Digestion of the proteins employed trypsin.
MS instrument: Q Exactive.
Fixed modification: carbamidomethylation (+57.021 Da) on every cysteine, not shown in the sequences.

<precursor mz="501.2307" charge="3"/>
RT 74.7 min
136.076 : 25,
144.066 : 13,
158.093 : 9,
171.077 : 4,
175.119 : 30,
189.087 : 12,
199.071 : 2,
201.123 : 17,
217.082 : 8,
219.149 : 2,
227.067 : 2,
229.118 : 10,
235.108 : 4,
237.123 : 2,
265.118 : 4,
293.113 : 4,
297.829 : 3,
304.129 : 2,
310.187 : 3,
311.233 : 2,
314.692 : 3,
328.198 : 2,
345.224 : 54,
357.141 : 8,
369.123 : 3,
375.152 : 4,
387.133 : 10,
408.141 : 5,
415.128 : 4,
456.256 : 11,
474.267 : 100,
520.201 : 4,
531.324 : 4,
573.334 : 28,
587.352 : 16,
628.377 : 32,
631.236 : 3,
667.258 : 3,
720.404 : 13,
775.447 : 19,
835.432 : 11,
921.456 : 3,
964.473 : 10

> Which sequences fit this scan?
DTGTYEDFVEGLR (prob. 0.99)

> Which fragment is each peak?
immonium Y: 136.08
y1-NH3: 158.09
y1: 175.12
a2: 189.09
b2-H2O: 199.07
internal VE-CO: 201.12
b2: 217.08
internal VE: 229.12
internal TY-CO: 237.12
internal TY: 265.12
internal YE: 293.11
y3-NH3: 328.20
y3: 345.22
b4-H2O: 357.14
b4: 375.15
internal YED: 408.14
y4-H2O: 456.26
y4: 474.27
b5-H2O: 520.20
y5: 573.33
b6: 667.26
y6: 720.40
y7: 835.43
y8: 964.47

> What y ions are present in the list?
y1, y3, y4, y5, y6, y7 and y8.